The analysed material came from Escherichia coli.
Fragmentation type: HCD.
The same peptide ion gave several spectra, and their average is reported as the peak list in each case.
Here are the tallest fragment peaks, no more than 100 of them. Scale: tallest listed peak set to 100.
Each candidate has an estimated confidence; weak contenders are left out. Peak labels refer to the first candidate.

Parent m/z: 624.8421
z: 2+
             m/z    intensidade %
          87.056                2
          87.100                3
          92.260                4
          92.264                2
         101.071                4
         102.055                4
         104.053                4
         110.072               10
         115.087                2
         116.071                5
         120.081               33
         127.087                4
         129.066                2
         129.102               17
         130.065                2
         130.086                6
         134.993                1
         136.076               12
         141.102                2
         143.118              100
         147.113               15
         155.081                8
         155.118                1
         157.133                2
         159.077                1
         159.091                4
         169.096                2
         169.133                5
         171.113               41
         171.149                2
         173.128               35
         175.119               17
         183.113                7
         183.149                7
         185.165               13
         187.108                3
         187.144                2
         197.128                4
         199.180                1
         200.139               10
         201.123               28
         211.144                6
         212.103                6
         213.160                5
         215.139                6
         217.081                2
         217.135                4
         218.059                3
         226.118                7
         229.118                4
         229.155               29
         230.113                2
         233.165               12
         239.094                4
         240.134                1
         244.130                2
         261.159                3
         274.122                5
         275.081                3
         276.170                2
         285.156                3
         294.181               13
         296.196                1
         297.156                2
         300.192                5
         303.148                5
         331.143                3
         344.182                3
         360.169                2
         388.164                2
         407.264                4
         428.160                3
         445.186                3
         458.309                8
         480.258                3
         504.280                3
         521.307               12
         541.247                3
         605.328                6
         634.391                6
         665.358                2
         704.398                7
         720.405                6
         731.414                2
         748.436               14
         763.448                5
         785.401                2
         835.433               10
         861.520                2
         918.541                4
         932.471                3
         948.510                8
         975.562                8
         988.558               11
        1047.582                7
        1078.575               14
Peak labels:
| m/z | ion |
|---|---|
| 120.08 | immonium F |
| 129.10 | y1-H2O |
| 147.11 | y1 |
| 748.44 | y6 |
| 294.18 | y2 |
| 521.31 | y4 |
| 975.56 | y9 |
| 634.39 | y5 |
| 130.09 | y1-NH3 |
| 303.15 | a3 |
| 274.12 | b2 |
| 407.26 | y3 |
| 918.54 | y8 |
| 331.14 | b3 |
| 504.28 | y4-NH3 |
| 731.41 | y6-NH3 |
| 861.52 | y7 |
| 360.17 | a4 |
| 87.06 | immonium N |
| 276.17 | y2-H2O |
| 388.16 | b4 |
Rank 1: LC[Carbamidomethyl]GGLNINLFK (prob. 0.99)
Modifications: carbamidomethylation on C2
Chemical formula: C56H93N15O15S
Intensity explained: 22%
Taxon: Escherichia coli
Order not fixed by the main ion series: L1-C2